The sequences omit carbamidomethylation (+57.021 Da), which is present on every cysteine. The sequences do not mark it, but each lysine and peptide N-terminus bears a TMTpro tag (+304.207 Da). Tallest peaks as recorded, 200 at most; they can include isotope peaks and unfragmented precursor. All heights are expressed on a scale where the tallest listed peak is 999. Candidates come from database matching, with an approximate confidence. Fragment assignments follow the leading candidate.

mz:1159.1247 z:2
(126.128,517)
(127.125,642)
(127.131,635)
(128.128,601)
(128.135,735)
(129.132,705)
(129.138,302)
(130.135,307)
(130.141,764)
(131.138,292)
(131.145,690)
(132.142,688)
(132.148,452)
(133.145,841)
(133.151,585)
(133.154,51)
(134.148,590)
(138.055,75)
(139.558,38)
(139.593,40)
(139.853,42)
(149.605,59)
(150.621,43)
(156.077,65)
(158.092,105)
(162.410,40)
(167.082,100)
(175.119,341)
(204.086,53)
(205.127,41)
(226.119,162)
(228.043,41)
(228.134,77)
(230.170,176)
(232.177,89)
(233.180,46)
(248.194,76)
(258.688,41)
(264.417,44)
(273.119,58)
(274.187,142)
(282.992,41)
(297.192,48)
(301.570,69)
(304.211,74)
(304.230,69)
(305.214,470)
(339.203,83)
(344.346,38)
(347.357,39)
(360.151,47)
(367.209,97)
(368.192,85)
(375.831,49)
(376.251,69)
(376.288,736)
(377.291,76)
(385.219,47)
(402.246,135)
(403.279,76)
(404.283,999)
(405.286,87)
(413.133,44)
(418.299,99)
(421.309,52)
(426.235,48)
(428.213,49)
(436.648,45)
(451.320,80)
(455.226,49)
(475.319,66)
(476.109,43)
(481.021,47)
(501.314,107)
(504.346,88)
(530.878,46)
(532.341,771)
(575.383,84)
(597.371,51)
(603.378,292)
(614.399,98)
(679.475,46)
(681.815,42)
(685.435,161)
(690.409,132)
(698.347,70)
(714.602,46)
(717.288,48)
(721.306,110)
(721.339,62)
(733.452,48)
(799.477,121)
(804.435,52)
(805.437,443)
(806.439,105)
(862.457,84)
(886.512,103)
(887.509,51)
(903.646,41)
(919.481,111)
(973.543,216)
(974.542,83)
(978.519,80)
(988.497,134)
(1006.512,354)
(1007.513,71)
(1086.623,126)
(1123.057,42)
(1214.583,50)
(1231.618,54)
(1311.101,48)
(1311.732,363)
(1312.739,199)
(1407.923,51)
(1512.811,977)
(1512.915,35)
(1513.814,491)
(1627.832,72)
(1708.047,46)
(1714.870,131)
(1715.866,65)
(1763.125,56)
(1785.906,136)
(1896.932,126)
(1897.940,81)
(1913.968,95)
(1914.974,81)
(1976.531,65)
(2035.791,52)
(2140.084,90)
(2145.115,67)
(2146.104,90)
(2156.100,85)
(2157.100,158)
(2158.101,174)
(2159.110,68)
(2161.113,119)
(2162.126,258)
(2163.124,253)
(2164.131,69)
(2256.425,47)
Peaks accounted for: [(175.119, "y1"), (274.187, "y2"), (402.246, "y3"), (501.314, "y4"), (614.399, "y5"), (685.435, "y6"), (799.477, "y7"), (886.512, "y8"), (973.543, "y9"), (1086.623, "y10"), (1311.732, "y12"), (1512.811, "y15"), (1627.832, "y16"), (1714.870, "y17"), (1785.906, "y18"), (1913.968, "y19"), (404.283, "b1"), (532.341, "b2"), (603.378, "b3"), (690.409, "b4"), (805.437, "b5"), (862.457, "b6"), (919.481, "b7"), (1006.512, "b8"), (1231.618, "b10"), (158.092, "y1-NH3"), (385.219, "y3-NH3"), (597.371, "y5-NH3"), (1896.932, "y19-NH3"), (988.497, "b8-H2O"), (376.288, "a1"), (504.346, "a2"), (575.383, "a3"), (978.519, "a8"), (226.119, "int PQ"), (228.134, "int VQ"), (273.119, "int SNA"), (339.203, "int PQL"), (360.151, "int SSNA"), (426.235, "int SPQL"), (305.214, "cleaved tag"), (126.128, "reporter ion"), (127.125, "reporter ion"), (127.131, "reporter ion"), (128.128, "reporter ion"), (128.135, "reporter ion"), (129.132, "reporter ion"), (129.138, "reporter ion"), (130.135, "reporter ion"), (130.141, "reporter ion"), (131.138, "reporter ion"), (131.145, "reporter ion"), (132.142, "reporter ion"), (132.148, "reporter ion"), (133.145, "reporter ion"), (133.151, "reporter ion"), (133.154, "reporter ion"), (134.148, "reporter ion"), (377.291, "a1+i"), (405.286, "b1+i"), (806.439, "b5+i"), (887.509, "y8+i"), (974.542, "y9+i"), (1007.513, "b8+i"), (1312.739, "y12+i"), (1513.814, "y15+i"), (1715.866, "y17+i"), (1897.940, "y19-NH3+i"), (1914.974, "y19+i")]
Proposed sequence: VQASDGGSPQLSSNALVQVR
Reliability: almost certain
Modifications: only the fixed ones; Chemical formula: C91[13C]7H166N28[15N]2O34; Calculated monoisotopic mass: 2316.2358 Da; Error: -0.4 ppm; Cleavages seen: 18 of 19; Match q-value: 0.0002; From protein: Protocadherin-8 (Pcdh8, D3ZE55); Residues: 579-598; Organism: Rattus norvegicus; Measured neutral mass: 2316.235 Da

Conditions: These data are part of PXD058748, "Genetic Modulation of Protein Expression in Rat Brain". Species sampled: Rattus norvegicus. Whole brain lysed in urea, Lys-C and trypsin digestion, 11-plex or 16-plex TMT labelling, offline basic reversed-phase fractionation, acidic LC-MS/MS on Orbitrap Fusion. Sample details: material: whole brain. Enzyme: trypsin. Acquisition: HCD on Orbitrap Fusion.